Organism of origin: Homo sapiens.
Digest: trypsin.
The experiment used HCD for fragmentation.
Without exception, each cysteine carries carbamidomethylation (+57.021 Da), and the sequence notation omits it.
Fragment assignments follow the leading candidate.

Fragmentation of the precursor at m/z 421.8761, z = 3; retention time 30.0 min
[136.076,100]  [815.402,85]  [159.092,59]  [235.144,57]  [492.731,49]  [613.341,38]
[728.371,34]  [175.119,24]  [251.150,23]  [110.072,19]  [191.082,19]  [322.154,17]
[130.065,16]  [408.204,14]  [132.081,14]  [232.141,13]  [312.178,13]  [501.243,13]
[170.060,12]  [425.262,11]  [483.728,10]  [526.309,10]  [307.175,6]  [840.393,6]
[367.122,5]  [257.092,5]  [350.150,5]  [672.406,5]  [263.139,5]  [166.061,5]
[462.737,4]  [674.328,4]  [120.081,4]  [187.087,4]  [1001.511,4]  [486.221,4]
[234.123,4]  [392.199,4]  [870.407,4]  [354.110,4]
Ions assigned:
- y1 +R, 175.12
- y2 +H, 312.18
- y3 +L, 425.26
- y4 +T, 526.31
- y5 +S, 613.34
- y5^2, 307.18
- y6 +D, 728.37
- y7 +S, 815.40
- y7^2, 408.20
- y8^2 +W, 501.24
- b2 +VY, 263.14
- y8-NH3^2, 492.73
- a2, 235.14
- internal LH, 251.15
- internal YW-CO, 322.15
- internal YW, 350.15
- Imm-H, 110.07
- Imm-Y, 136.08
- Imm-W, 159.09
Peptide: VYWSDSTLHR (high)
Modified residues: none
Molecular formula: C57H82N16O17
Calculated monoisotopic mass: 1262.6044 Da
Bond coverage: 8 of 9
From protein: Low-density lipoprotein receptor-related protein 4 (LRP4, O75096)
Protein's organism: Homo sapiens
Precursor neutral mass: 1262.606 Da